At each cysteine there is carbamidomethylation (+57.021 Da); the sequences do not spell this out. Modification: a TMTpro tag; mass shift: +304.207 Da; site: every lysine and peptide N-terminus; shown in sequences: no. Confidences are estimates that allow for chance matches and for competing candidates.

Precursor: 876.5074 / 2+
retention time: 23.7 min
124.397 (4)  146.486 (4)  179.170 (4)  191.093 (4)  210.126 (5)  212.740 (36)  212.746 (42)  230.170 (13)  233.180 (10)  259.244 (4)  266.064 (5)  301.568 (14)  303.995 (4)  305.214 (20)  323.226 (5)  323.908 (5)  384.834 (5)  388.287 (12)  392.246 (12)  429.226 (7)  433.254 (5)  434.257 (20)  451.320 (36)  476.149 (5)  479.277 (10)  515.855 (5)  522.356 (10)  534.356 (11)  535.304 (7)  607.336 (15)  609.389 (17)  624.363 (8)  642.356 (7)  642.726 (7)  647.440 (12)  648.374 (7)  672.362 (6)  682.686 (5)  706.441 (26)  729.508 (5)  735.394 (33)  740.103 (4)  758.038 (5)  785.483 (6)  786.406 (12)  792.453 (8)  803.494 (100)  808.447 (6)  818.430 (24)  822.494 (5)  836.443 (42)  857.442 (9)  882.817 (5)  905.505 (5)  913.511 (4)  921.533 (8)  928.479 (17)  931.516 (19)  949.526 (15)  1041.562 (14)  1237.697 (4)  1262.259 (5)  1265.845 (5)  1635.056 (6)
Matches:
1. ETHNAAIIM[+15.9949]K (confidence 0.90)
Formula: C64[13C]14H132N16[15N]4O22S | Calculated mass: 1750.9897 Da | Share of listed intensity explained: 21% | Source protein: Glia maturation factor beta (Gmfb, Q63228) | Residues: 26-35
Fragment annotation: tag ion 305.214; b5++ 429.226; b1 434.257; y1 451.320; y2-CH4SO 534.356; b2 535.304; y3-CH4SO 647.440; b3 672.362; b4 786.406; b5 857.442; b6 928.479; b7 1041.562

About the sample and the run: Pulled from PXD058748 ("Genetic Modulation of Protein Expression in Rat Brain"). Organism: Rattus norvegicus. Recorded for this sample: material: whole brain. Protease used: trypsin. Instrument: Orbitrap Fusion, HCD.